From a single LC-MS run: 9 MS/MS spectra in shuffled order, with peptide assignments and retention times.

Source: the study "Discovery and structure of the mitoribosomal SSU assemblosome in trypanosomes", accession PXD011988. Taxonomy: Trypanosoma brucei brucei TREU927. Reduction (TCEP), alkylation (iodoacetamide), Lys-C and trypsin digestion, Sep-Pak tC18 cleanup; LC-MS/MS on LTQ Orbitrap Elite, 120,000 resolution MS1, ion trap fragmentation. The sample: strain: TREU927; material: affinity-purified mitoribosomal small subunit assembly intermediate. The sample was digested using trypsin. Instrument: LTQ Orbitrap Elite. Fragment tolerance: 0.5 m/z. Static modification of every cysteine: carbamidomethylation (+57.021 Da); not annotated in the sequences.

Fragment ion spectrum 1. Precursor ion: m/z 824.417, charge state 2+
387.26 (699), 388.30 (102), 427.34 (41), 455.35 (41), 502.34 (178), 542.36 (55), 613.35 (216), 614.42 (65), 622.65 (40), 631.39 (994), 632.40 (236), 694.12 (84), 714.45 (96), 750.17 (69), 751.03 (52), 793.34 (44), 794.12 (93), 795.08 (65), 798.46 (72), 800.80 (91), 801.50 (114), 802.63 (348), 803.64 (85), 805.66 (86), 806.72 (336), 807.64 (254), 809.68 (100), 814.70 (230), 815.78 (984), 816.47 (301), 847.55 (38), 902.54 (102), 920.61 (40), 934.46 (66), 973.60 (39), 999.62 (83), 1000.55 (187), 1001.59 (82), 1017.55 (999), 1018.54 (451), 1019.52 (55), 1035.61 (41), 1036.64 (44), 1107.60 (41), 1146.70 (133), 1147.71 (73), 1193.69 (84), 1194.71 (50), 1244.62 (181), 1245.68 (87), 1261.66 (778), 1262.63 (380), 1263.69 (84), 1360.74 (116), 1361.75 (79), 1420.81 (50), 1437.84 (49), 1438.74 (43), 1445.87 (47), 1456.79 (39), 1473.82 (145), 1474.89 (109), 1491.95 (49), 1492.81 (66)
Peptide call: RANISATSTDEDVLR, very strong, 99%
Annotation: [(387.26, "y3"), (388.30, "y3 M+1"), (427.34, "a4"), (455.35, "b4"), (502.34, "y4"), (542.36, "b5"), (613.35, "b6 or y5-18"), (631.39, "y5"), (632.40, "y5 M+1"), (714.45, "b7"), (801.50, "b8"), (815.78, "precursor-18^2"), (847.55, "y7"), (902.54, "b9"), (934.46, "y8"), (999.62, "b10-18"), (1000.55, "b10-17"), (1001.59, "b10-17 M+1"), (1017.55, "b10"), (1018.54, "b10 M+1"), (1035.61, "y9"), (1146.70, "b11"), (1147.71, "b11 M+1"), (1193.69, "y11"), (1194.71, "y11 M+1"), (1244.62, "b12-17"), (1245.68, "b12-17 M+1"), (1261.66, "b12"), (1262.63, "b12 M+1"), (1360.74, "b13"), (1361.75, "b13 M+1"), (1420.81, "y13"), (1445.87, "a14"), (1456.79, "b14-17"), (1473.82, "b14"), (1474.89, "b14 M+1")]
RT: 16.6 min

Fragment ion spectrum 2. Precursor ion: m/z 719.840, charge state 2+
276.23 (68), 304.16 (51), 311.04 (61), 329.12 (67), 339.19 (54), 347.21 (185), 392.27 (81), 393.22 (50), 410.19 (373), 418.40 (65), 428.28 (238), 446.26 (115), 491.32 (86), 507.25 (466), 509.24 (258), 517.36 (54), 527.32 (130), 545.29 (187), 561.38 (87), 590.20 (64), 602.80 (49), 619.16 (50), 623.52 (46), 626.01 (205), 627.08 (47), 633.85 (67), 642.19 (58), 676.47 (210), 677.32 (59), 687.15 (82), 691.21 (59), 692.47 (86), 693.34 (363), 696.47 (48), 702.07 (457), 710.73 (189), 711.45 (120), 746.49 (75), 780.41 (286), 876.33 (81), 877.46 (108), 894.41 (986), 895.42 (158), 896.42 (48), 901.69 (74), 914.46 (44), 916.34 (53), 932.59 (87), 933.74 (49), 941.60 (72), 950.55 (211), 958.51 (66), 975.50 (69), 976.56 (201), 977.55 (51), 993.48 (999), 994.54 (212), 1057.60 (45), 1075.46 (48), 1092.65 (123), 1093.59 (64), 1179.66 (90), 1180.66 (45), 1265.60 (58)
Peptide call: STASVVNSWCATR, very strong, 99%
Annotation: [(276.23, "y2"), (329.12, "b4-18"), (347.21, "b4 or y3"), (418.40, "a5"), (428.28, "b5-18"), (446.26, "b5"), (507.25, "y4"), (517.36, "a6"), (527.32, "b6-18"), (545.29, "b6"), (626.01, "y11^2"), (676.47, "y12^2"), (693.34, "y5"), (710.73, "precursor-18^2"), (746.49, "b8"), (780.41, "y6"), (876.33, "y7-18"), (877.46, "y7-17"), (894.41, "y7"), (895.42, "y7 M+1"), (914.46, "b9-18"), (932.59, "b9"), (933.74, "b9 M+1"), (975.50, "y8-18"), (976.56, "y8-17"), (977.55, "y8-17 M+1"), (993.48, "y8"), (994.54, "y8 M+1"), (1092.65, "y9"), (1093.59, "y9 M+1"), (1179.66, "y10"), (1180.66, "y10 M+1")]
RT: 25.8 min

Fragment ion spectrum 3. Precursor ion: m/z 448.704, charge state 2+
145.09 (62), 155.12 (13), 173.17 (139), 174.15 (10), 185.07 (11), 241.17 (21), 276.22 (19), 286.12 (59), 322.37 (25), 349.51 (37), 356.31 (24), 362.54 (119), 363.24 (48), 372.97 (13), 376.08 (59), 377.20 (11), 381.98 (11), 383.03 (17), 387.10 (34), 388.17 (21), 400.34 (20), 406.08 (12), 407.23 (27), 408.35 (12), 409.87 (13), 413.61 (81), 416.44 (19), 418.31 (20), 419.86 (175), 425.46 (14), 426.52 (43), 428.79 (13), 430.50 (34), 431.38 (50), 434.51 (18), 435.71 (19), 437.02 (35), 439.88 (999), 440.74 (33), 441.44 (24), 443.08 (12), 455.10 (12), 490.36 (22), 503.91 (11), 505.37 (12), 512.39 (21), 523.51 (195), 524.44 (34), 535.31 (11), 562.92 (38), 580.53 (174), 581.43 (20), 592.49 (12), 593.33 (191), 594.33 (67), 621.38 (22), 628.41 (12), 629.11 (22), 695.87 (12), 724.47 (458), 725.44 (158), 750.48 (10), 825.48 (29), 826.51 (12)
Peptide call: ATMWMEK, very strong, 99%
Annotation: [(145.09, "a2"), (173.17, "b2"), (286.12, "b3-18"), (362.54, "y5^2"), (407.23, "y3"), (413.61, "y6^2"), (439.88, "precursor-18^2"), (490.36, "b4"), (593.33, "y4"), (594.33, "y4 M+1"), (621.38, "b5"), (724.47, "y5"), (725.44, "y5 M+1"), (825.48, "y6"), (826.51, "y6 M+1")]
RT: 18.3 min

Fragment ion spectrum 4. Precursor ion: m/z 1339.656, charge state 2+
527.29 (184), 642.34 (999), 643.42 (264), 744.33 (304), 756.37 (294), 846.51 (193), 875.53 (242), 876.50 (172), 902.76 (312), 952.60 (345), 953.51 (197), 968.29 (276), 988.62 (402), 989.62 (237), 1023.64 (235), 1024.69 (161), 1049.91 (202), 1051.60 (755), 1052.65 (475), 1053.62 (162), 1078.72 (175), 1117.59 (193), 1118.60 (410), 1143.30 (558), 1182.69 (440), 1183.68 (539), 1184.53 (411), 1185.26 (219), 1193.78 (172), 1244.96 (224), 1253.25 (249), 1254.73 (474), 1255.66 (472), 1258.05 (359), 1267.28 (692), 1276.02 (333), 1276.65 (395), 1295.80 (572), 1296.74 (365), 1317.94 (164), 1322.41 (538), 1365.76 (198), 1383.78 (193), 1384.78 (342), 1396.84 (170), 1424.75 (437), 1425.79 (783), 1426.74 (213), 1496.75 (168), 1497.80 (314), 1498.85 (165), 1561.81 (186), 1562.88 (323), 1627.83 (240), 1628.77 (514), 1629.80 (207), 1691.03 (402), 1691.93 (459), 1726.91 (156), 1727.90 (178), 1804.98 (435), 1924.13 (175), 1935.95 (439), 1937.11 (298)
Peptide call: AAIRDDNPVVMLEHELMYGETFK, very strong, 99%
Annotation: [(527.29, "b5"), (642.34, "b6"), (643.42, "b6 M+1"), (744.33, "y6"), (756.37, "b7"), (875.53, "y7"), (876.50, "y7 M+1"), (902.76, "b16^2"), (952.60, "b9"), (953.51, "b9 M+1"), (968.29, "b17^2"), (988.62, "y8"), (989.62, "y8 M+1"), (1023.64, "a10"), (1049.91, "b18^2"), (1051.60, "b10"), (1052.65, "b10 M+1"), (1117.59, "y9"), (1182.69, "b11"), (1254.73, "y10"), (1255.66, "y10 M+1"), (1295.80, "b12"), (1296.74, "b12 M+1"), (1365.76, "y11-18"), (1383.78, "y11"), (1396.84, "a13"), (1424.75, "b13"), (1496.75, "y12"), (1561.81, "b14"), (1627.83, "y13"), (1691.03, "b15"), (1691.93, "b15 M+1"), (1726.91, "y14"), (1727.90, "y14 M+1")]
RT: 72.8 min

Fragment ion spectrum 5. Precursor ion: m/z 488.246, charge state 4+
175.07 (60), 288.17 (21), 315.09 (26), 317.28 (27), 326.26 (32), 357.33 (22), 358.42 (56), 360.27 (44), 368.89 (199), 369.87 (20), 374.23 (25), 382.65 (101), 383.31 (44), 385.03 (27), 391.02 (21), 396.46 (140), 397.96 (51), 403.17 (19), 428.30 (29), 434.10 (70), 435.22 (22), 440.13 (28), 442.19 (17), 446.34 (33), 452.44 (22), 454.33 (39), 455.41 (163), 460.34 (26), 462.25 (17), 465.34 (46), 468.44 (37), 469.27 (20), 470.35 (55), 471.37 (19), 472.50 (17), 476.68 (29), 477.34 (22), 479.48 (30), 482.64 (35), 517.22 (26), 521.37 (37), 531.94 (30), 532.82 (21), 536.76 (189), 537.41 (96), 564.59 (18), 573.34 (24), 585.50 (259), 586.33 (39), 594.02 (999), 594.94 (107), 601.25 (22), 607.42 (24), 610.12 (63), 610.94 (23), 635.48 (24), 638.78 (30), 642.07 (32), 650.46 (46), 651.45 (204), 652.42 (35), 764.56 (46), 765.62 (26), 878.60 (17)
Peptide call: HVLDWLNYDGNLPTHR, very strong, 99%
Annotation: [(175.07, "y1"), (382.65, "b6^2"), (396.46, "y10^3 or y3-17"), (455.41, "y8^2"), (465.34, "b4"), (521.37, "b8^2"), (536.76, "y9^2"), (594.02, "y10^2"), (607.42, "b10^2"), (650.46, "y11^2"), (651.45, "b5"), (652.42, "b5 M+1"), (764.56, "b6"), (765.62, "b6 M+1"), (878.60, "b7")]
RT: 44.1 min

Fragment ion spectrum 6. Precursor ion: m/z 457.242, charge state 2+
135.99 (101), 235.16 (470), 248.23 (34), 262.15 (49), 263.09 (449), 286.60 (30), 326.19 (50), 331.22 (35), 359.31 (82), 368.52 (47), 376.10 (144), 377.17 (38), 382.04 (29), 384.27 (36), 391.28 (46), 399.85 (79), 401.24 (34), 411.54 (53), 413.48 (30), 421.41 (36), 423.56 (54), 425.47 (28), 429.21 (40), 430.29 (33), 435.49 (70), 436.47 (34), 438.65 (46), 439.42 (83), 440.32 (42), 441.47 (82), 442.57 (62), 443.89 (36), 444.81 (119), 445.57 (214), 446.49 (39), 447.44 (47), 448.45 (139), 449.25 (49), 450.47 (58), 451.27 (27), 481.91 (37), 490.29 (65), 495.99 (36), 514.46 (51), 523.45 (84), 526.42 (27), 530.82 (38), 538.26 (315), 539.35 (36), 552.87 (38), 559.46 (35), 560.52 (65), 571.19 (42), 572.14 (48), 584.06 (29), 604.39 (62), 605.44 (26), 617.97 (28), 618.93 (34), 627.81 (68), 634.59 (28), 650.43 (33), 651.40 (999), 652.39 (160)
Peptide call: YVIFESR, very strong, 98%
Annotation: [(235.16, "a2"), (262.15, "y2"), (263.09, "b2"), (376.10, "b3 or y6^2"), (391.28, "y3"), (448.45, "precursor-18^2"), (523.45, "b4"), (538.26, "y4"), (539.35, "y4 M+1"), (651.40, "y5")]
RT: 24.9 min

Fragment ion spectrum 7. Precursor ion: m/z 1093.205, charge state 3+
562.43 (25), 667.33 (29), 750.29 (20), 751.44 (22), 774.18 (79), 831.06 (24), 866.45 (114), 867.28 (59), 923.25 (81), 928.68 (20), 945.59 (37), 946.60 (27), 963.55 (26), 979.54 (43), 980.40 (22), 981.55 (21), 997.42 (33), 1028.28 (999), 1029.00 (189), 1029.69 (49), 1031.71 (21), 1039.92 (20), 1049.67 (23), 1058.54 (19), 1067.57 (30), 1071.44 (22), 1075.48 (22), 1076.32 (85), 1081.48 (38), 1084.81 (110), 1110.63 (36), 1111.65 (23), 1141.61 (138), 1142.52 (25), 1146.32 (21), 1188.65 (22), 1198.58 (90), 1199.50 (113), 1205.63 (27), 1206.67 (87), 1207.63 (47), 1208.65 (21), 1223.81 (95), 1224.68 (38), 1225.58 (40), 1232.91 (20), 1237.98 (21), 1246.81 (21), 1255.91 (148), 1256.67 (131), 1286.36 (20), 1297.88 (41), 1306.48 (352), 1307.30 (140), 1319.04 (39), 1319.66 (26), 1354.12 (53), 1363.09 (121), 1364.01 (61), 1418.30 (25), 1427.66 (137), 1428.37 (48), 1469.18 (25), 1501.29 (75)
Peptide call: NYFELTNDIIPIIANPWSELNEEACRR, very strong, 99%
Annotation: [(562.43, "y4"), (667.33, "b5"), (831.06, "y13^2"), (866.45, "y14^2 or b15^2"), (923.25, "y15^2"), (997.42, "b8"), (1028.28, "y17^2"), (1084.81, "y18^2"), (1110.63, "b9"), (1111.65, "b9 M+1"), (1198.58, "y20^2"), (1205.63, "b10-18"), (1206.67, "b10-17"), (1207.63, "b10-17 M+1"), (1223.81, "b10"), (1224.68, "b10 M+1"), (1255.91, "y21^2"), (1306.48, "y22^2"), (1363.09, "y23^2"), (1427.66, "y24^2")]
RT: 87.6 min

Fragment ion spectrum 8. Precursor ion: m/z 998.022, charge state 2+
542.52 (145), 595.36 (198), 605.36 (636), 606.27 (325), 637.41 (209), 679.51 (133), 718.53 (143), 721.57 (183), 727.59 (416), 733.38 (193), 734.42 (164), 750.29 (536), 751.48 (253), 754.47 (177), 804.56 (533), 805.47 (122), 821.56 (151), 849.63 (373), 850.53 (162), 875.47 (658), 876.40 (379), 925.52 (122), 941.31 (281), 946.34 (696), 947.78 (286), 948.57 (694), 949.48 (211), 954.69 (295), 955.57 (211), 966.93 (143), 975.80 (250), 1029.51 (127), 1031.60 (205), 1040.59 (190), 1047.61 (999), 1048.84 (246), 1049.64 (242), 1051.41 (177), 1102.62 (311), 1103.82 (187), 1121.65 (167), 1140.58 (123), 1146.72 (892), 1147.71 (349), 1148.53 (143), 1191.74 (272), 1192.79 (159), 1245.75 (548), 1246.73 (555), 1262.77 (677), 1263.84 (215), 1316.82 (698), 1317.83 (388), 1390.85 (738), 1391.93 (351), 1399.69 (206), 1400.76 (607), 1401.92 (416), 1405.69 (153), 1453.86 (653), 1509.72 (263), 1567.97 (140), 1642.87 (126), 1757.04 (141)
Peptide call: AEDLIHAVVTAAAQPFGER, very strong, 99%
Annotation: [(542.52, "b5"), (605.36, "y5"), (606.27, "y5 M+1"), (679.51, "b6"), (727.59, "y14^2"), (733.38, "y6"), (804.56, "y7"), (805.47, "y7 M+1"), (821.56, "a8"), (849.63, "b8"), (850.53, "b8 M+1"), (875.47, "y8"), (876.40, "y8 M+1"), (948.57, "b9"), (949.48, "b9 M+1"), (1031.60, "b10-18"), (1047.61, "y10"), (1146.72, "y11"), (1147.71, "y11 M+1"), (1191.74, "b12"), (1192.79, "b12 M+1"), (1245.75, "y12"), (1262.77, "b13"), (1263.84, "b13 M+1"), (1316.82, "y13"), (1317.83, "y13 M+1"), (1390.85, "b14"), (1391.93, "b14 M+1"), (1453.86, "y14")]
RT: 66.8 min

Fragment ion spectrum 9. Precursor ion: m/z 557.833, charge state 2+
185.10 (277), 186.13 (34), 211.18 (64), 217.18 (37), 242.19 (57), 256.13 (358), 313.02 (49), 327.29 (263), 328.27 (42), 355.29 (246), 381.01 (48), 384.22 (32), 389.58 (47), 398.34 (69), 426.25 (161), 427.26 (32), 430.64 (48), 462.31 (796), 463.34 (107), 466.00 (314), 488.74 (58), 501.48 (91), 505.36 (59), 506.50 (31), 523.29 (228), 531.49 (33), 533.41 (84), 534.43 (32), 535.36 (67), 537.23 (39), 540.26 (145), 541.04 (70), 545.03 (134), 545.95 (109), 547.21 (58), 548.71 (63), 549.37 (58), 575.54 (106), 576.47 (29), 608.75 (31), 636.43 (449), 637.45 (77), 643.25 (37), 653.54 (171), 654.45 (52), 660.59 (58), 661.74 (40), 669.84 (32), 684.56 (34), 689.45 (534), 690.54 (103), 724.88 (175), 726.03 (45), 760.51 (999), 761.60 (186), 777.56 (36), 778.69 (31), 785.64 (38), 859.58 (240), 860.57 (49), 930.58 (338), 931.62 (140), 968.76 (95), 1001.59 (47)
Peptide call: LAAVANLPFAK, very strong, 99%
Annotation: [(185.10, "b2"), (256.13, "b3"), (327.29, "a4"), (355.29, "b4"), (398.34, "a5"), (426.25, "b5"), (427.26, "b5 M+1"), (462.31, "y4"), (463.34, "y4 M+1"), (466.00, "y9^2"), (501.48, "y10^2"), (523.29, "b6-17"), (540.26, "b6"), (575.54, "y5"), (576.47, "y5 M+1"), (636.43, "b7-17"), (637.45, "b7-17 M+1"), (653.54, "b7"), (654.45, "b7 M+1"), (689.45, "y6"), (690.54, "y6 M+1"), (760.51, "y7"), (761.60, "y7 M+1"), (859.58, "y8"), (860.57, "y8 M+1"), (930.58, "y9"), (931.62, "y9 M+1"), (968.76, "b10"), (1001.59, "y10")]
RT: 40.2 min